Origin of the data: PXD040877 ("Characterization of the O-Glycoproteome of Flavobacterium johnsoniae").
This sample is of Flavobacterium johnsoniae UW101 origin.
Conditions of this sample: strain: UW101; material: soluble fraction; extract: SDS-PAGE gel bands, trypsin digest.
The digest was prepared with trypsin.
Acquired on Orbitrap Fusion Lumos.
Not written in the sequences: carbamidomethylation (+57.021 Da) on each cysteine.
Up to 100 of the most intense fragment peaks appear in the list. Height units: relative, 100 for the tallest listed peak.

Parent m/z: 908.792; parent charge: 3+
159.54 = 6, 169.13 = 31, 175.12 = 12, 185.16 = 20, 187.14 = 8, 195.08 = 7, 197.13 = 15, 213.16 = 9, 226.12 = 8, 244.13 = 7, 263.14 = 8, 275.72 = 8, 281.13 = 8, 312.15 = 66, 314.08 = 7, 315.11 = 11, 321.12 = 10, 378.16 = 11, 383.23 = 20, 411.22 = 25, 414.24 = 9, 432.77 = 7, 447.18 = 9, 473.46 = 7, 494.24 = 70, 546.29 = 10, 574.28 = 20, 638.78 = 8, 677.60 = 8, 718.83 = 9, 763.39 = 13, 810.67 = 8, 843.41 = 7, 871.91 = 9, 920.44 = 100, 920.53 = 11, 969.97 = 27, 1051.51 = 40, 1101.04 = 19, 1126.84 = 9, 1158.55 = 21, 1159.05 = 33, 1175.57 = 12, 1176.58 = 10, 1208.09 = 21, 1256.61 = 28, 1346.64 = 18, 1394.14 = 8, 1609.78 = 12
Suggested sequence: VIPVDVYVPGCPPRPEQIVDGVM[Dioxidation]R
Estimated confidence: 90%
Formula: C120H194N32O36S2 | Calculated mass: 2723.3775 Da | Matched intensity: 74% | Backbone bonds with an ion: 13 of 23 | Protein match: NADH-quinone oxidoreductase subunit B (nuoB, A5FKI9) | Residues: 131-154
Fragment annotation: y16++ = 920.44; y4 = 494.24; PVD internal = 312.15; y18++ = 1051.51; y20++ isotope = 1159.05; PV-CO internal = 169.13; y22++ = 1256.61; y17++ = 969.97; PVDV internal = 411.22; y20++ = 1158.55; y21++ = 1208.09; a2 = 185.16; PVDVY internal = 574.28; y19++ = 1101.04; PV internal = 197.13; y13++ = 763.39; y10 = 1175.57; y1 = 175.12; PGC internal = 315.11; DVY internal = 378.16; y2-NH3 = 321.12; b2 = 213.16; y15++ = 871.91; VY internal = 263.14; y14++ = 843.41